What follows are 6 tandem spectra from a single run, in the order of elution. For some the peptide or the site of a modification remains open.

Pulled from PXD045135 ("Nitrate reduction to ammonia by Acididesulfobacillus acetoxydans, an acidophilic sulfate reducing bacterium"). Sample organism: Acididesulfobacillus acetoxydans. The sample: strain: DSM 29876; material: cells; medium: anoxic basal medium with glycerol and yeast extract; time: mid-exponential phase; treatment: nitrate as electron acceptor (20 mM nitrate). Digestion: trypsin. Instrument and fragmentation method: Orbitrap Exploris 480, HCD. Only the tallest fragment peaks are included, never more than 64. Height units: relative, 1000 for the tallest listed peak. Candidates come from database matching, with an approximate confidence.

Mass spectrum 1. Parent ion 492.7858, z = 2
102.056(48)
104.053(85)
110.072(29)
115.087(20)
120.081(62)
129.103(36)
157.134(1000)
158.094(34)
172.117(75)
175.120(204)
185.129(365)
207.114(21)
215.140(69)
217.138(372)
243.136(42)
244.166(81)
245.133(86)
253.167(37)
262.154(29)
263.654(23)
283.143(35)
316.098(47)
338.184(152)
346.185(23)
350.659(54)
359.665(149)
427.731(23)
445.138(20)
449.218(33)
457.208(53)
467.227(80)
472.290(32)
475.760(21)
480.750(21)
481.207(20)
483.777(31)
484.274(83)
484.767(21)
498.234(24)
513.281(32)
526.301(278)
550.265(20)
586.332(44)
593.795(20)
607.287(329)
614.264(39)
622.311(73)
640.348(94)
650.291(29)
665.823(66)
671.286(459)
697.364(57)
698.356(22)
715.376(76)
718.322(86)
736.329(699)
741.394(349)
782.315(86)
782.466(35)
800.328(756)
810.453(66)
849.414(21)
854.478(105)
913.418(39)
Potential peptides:
- LRENPSLR (85%)
Calculated monoisotopic mass: 983.5512 Da
Intensity explained: 10%
Precursor neutral mass: 983.557 Da
Order not fixed by the main ion series: L1-R2, P5-S6
Fragment assignments: imm(E) 102.056 | y1-NH3 158.094 | y1 175.120 | b2-NH3 253.167 | y7-NH3 2+ 427.731 | y4 472.290 | precursor-H2O 2+ 483.777 | precursor-NH3 2+ 484.274 | b4 513.281 | y5 586.332 | b6 697.364 | y6-NH3 698.356 | y6 715.376 | b7 810.453

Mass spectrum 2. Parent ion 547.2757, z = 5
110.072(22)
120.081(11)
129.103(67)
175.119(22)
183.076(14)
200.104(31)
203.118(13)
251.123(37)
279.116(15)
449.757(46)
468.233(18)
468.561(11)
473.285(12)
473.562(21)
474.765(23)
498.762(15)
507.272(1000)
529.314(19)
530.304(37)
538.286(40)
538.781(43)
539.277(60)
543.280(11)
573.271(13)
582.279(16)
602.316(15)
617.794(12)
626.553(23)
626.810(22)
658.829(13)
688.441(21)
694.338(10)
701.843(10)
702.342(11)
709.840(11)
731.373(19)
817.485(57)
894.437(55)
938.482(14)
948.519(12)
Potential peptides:
- TKVLKDHEPEH[+15.9949]PAAEEEHEHVVR (15%)
- TKVLKDH[+15.9949]EPEHPAAEEEHEHVVR (15%)
Precursor neutral mass: 2731.342 Da
Fragment assignments, assuming the first: imm(H) 110.072 | y1 175.119 | y12 3+ 468.233 | y9-H2O 2+ 573.271 | y9 2+ 582.279 | y10 2+ 617.794 | y12 2+ 701.843 | y12 2+ 13C 702.342

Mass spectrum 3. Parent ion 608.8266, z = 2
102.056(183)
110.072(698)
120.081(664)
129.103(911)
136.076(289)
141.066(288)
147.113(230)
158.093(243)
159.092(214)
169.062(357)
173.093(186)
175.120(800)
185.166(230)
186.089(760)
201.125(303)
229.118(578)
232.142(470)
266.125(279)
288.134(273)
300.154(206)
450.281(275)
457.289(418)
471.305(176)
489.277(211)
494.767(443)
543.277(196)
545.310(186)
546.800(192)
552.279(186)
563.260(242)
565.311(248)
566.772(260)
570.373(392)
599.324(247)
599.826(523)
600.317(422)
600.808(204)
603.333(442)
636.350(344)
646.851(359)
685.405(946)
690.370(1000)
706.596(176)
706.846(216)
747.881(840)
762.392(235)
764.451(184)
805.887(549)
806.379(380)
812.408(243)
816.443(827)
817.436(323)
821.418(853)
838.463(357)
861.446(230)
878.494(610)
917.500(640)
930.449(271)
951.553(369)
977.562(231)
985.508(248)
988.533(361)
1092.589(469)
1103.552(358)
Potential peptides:
- LDATMDLGRPK (98%)
Calculated monoisotopic mass: 1215.6282 Da
Intensity explained: 30%
Precursor neutral mass: 1215.639 Da
Order not fixed by the main ion series: G8-P10
Fragment assignments: y1-H2O 129.103 | y1 147.113 | a2 201.125 | b2 229.118 | b3 300.154 | y4 457.289 | y9 2+ 494.767 | y10-H2O 2+ 543.277 | y10 2+ 552.279 | y5 570.373 | precursor-NH3 2+ 600.317 | y6 685.405 | y7 816.443 | y8 917.500 | y9 988.533 | y10 1103.552

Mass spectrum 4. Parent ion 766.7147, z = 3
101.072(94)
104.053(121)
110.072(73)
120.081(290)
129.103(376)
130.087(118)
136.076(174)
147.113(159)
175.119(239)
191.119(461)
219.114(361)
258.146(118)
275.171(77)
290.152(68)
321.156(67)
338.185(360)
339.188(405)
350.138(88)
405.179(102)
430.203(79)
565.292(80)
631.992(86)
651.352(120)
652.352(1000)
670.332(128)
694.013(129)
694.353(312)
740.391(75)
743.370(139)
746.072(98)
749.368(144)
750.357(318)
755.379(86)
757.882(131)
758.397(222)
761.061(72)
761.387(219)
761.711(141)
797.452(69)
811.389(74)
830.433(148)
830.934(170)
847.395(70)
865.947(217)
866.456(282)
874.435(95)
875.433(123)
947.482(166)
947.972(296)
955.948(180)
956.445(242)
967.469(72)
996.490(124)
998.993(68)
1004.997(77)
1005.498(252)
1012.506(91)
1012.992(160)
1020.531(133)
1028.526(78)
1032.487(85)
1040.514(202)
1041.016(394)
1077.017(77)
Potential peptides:
- AFADYAKDLN[+0.9840]QASRDENIQK (35%)
- AFADYAKDLNQASRDEN[+0.9840]IQK (30%)
- AFADYAKDLNQ[+0.9840]ASRDENIQK (15%)
Precursor neutral mass: 2297.122 Da
Fragment assignments, assuming the first: imm(Q) 101.072 | imm(F) 120.081 | y1-H2O 129.103 | y1-NH3 130.087 | imm(Y) 136.076 | y1 147.113 | a2 191.119 | b2 219.114 | y2-NH3 258.146 | y2 275.171 | b3 290.152 | int. ADY 350.138 | b4 405.179 | y17 3+ 670.332 | y18 3+ 694.013 | y18 3+ 13C 694.353 | b7-H2O 749.368 | b7-NH3 750.357 | y13-NH3 2+ 757.882 | y14 2+ 830.433 | y14 2+ 13C 830.934 | y15 2+ 865.947 | y15 2+ 13C 866.456 | y16 2+ 947.482 | b17 2+ 955.948 | b17 2+ 13C 956.445 | y17-NH3 2+ 996.490 | y17 2+ 1004.997 | y18 2+ 1040.514 | y18 2+ 13C 1041.016

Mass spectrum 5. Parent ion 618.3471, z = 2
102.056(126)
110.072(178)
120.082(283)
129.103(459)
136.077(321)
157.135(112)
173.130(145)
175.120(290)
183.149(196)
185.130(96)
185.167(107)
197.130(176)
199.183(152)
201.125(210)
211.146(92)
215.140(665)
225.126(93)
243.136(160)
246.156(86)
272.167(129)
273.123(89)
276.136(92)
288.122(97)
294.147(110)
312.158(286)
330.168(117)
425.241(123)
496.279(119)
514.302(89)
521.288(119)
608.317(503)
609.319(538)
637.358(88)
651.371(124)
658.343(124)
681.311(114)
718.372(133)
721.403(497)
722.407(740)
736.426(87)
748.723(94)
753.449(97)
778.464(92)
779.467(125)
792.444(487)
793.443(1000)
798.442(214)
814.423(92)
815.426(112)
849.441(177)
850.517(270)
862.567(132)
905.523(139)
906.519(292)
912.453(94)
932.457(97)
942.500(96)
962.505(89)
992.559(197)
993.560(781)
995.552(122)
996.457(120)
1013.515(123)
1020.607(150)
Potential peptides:
- ELSLALSQFAR as its M+1 isotope (99%)
Calculated monoisotopic mass: 1233.6717 Da
Intensity explained: 57%
Precursor neutral mass: 1234.680 Da (M+1 peak)
Order not fixed by the main ion series: E1-L2, Q8-F9
Fragment assignments: a1 102.056 | imm(F) 120.082 | y1 175.120 | a2 215.140 | b2-H2O 225.126 | b2 243.136 | y2 246.156 | b3-H2O 312.158 | b3 330.168 | b4-H2O 425.241 | b5-H2O 496.279 | y4 521.288 | y5 608.317 | y5 13C 609.319 | y6 721.403 | y6 13C 722.407 | y7 792.444 | y7 13C 793.443 | y8 905.523 | y8 13C 906.519 | y9 992.559 | y9 13C 993.560

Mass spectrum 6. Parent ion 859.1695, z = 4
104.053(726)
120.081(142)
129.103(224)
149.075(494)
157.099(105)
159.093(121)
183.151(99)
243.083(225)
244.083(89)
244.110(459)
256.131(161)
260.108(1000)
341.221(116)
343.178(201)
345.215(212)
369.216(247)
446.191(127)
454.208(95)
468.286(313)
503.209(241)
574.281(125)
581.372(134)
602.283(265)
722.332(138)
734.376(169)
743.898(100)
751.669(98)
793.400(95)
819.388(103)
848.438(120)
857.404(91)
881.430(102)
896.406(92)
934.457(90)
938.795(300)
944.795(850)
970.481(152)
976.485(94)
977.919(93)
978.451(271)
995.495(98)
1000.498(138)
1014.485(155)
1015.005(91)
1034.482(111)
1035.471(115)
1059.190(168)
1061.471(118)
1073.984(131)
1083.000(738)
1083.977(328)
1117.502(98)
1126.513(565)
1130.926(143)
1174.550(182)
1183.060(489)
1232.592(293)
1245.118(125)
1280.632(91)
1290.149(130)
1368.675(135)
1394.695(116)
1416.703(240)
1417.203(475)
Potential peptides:
- MQWGVPGTLVLSPIYTSSAPDSLNFSSSGAPTK and a calcium ion in place of two protons (+37.947 Da), position not fixed by the fragments (90%)
Precursor neutral mass: 3432.649 Da
Fragment assignments: imm(M) 104.053 | imm(F) 120.081 | y1-H2O 129.103 | int. GV 157.099 | imm(W) 159.093 | b2-NH3 243.083 | int. WG 244.110 | int. PGT 256.131 | b2 260.108 | int. WGV 343.178 | y3 345.215 | int. PGTL 369.216 | b3 446.191 | int. PGTLV 468.286 | b4 503.209 | int. PGTLVL 581.372 | b5 602.283 | y8 734.376 | b8 857.404 | y9 881.430 | y18 2+ 896.406 | b9 970.481 | y19 2+ 977.919 | y10-NH3 978.451 | y10 995.495 | y20 2+ 1034.482 | y21-H2O 2+ 1073.984 | y21 2+ 1083.000 | y22-H2O 2+ 1117.502 | y22 2+ 1126.513 | y23-NH3 2+ 1174.550 | y23 2+ 1183.060 | y24 2+ 1232.592 | y25-NH3 2+ 1280.632 | y28 2+ 1416.703 | y28 2+ 13C 1417.203